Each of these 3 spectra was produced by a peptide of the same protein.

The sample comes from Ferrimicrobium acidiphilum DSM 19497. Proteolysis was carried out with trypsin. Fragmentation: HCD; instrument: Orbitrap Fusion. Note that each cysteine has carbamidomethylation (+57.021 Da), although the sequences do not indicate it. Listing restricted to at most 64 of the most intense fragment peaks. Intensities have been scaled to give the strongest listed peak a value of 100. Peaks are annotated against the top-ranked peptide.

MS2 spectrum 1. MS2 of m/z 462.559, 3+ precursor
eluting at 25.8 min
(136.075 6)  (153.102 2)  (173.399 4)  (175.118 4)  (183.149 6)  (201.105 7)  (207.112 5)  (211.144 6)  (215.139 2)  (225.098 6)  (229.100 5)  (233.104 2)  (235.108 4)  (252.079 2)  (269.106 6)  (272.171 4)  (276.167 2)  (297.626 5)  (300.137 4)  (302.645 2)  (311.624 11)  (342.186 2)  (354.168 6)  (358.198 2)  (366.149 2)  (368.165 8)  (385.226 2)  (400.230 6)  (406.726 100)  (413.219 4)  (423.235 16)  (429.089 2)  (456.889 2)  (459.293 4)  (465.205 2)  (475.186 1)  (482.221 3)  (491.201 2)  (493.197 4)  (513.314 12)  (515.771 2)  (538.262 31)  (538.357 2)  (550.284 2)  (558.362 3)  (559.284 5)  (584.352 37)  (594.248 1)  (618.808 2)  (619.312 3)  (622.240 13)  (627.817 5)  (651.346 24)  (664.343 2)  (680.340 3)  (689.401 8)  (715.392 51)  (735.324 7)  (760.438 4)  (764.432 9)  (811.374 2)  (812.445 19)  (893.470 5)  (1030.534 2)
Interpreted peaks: y1 175.118, b2 269.106, y2 276.167, b5^2 311.624, b6^2 368.165, y3 423.235, a4 465.205, b4-H2O 475.186, b8^2 482.221, int. HSHE 491.201, b4 493.197, y8^2 515.771, y4 538.262, y9-H2O^2 550.284, y9^2 559.284, a5 594.248, y10-H2O^2 618.808, y10-H2O^2+i 619.312, b5 622.240, y10^2 627.817, y5 651.346, b6 735.324, y6 764.432, y7 893.470, y8 1030.534
Rank 1: MHSHELLDFTR [99%]
Probable second peptide in the scan: LPMAIQPR/2 at m/z 463.27, with b2 211.144, y2 272.171, b3 342.186, y3 400.230, b4 413.219, y4 513.314, y5 584.352, y6 715.392, y7 812.445

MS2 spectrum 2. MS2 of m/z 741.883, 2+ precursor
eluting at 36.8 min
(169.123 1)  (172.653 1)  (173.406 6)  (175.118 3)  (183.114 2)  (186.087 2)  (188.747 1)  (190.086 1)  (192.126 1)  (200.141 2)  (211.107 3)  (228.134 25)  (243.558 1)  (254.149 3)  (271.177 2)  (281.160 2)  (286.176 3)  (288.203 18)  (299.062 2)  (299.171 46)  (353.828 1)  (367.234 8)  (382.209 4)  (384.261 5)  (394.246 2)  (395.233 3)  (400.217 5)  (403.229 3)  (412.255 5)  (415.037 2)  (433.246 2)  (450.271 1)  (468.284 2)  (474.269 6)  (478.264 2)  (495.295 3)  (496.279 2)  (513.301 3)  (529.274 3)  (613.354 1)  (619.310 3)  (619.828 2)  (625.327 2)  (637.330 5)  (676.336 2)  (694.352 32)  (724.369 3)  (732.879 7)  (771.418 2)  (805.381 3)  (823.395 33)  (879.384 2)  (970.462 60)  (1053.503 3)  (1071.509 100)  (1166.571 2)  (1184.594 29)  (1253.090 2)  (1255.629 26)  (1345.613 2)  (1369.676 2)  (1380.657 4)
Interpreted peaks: y1 175.118, int. NA 186.087, a2 200.141, b2-NH3 211.107, b2 228.134, a3 271.177, b3-H2O 281.160, int. ALT 286.176, y2 288.203, b3 299.171, a4 384.261, b4-H2O 394.246, b4-NH3 395.233, int. NALT 400.217, y3 403.229, b4 412.255, int. ALTF 433.246, y4 474.269, b5-H2O 495.295, b5-NH3 496.279, b5 513.301, y5 637.330, y6-H2O 676.336, y6 694.352, precursor-H2O^2 732.879, y7-H2O 805.381, y7 823.395, y8 970.462, y9-H2O 1053.503, y9 1071.509, y10 1184.594, y11 1255.629, y12 1369.676
Rank 1: LNALTFEGYADLR [99%]

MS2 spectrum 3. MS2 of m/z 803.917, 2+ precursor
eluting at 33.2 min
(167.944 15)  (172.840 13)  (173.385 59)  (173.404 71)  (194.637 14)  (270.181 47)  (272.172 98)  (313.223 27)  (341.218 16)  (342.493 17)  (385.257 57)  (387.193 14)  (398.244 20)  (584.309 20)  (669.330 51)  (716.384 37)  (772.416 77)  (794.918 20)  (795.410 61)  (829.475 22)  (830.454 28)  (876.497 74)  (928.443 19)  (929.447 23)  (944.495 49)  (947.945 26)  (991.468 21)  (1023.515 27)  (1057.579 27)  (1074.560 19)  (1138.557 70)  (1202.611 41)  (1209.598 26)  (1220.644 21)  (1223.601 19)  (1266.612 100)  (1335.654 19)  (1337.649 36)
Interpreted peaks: b3 270.181, y2 272.172, a4 313.223, b4 341.218, y3 385.257, b5 398.244, b7 584.309, y13^2 669.330, precursor-H2O^2 794.918, precursor-NH3^2 795.410, y8 876.497, y9 1023.515, y10-CH4SO 1074.560, y10 1138.557, y12-CH4SO 1202.611, y11 1209.598, y12 1266.612, b14 1335.654, y13 1337.649
Rank 1: VGLAGADM[+15.9949]GSAYLLPR [99%]

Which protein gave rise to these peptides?
1,2-epoxyphenylacetyl-CoA isomerase (paaG2, A0A0D8FQ71).

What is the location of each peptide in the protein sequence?
LNALTFEGYADLR (36-48), MHSHELLDFTR (88-98), VGLAGADMGSAYLLPR (151-166).

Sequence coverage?
Covered residues: 40/275 (15%).